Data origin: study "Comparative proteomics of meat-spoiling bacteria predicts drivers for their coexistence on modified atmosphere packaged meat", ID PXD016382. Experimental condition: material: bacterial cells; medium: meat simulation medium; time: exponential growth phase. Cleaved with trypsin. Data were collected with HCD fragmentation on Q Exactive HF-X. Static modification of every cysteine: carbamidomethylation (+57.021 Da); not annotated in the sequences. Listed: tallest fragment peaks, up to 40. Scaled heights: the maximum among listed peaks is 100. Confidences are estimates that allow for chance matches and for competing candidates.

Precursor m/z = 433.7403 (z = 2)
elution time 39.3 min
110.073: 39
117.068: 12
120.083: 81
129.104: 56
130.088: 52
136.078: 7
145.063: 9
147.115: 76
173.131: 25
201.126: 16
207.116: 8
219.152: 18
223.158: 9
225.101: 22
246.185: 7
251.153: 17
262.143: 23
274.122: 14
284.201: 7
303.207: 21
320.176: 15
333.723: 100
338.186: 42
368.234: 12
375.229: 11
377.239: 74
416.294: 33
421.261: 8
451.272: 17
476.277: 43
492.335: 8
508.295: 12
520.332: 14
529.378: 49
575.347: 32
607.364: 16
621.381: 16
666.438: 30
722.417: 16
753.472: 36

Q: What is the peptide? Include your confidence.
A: GSFVTLDK, probability 99%

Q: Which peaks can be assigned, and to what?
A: 147.115: y1, 262.143: y2, 375.229: y3, 476.277: y4, 575.347: y5, 722.417: y6, 145.063: b2, 129.104: y1-H2O, 130.088: y1-NH3, 274.122: b3-H2O, 117.068: a2, 120.083: imm(F)